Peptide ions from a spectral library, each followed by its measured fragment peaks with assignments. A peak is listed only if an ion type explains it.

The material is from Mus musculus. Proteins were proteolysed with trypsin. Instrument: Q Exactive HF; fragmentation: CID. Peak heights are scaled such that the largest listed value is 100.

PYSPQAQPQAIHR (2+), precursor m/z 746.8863
(348.1562 | 13.78) b3
(425.2387 | 3.04) y7++
(496.2987 | 3.02) y4
(644.3044 | 13.40) b6
(721.4091 | 42.82) y6
(772.3674 | 10.04) b7
(849.4718 | 18.98) y7
(920.5029 | 18.98) y8
(1145.6179 | 41.97) y10
(1232.6400 | 17.65) y11
(1492.7601 | 100.00) precursor
P(correct): 99%

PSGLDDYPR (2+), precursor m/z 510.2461
(435.2349 | 13.37) y3
(550.2594 | 8.28) y4
(665.2844 | 28.03) y5
(778.3731 | 13.22) y6
(835.3900 | 16.49) y7
(922.4273 | 100.00) y8
P(correct): 99%